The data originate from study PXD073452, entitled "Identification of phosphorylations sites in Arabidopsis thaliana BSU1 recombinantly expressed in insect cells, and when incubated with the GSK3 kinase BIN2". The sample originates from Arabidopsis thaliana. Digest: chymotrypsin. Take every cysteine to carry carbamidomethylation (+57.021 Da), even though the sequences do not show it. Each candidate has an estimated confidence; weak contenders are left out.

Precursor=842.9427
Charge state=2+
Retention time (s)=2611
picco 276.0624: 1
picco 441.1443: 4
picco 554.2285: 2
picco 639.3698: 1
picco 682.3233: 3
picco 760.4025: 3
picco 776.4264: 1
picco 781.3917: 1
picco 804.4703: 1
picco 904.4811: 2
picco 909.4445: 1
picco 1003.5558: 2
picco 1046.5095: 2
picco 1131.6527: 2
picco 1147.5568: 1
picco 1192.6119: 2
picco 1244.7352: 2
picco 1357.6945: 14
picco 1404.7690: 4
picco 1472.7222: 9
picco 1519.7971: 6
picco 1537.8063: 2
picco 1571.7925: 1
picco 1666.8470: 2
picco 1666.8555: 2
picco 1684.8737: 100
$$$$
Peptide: LVDPLTHQVKICDF
Confidence in the match: 50%
Alternatives: LVDPLTHQVKLCDF (prob. 50%)
The I/L forms fit the peaks equally well.
Measured neutral mass: 1683.871 Da
Fragment annotation for the leading candidate:
441.1443  y3
554.2285  y4
639.3698  b6
682.3233  y5
760.4025  b13^2+
776.4264  b7
781.3917  y6
904.4811  b8
909.4445  y7
1003.5558  b9
1046.5095  y8
1131.6527  b10
1147.5568  y9
1244.7352  b11
1357.6945  y11
1404.7690  b12
1472.7222  y12
1519.7971  b13
1571.7925  y13
1684.8737  p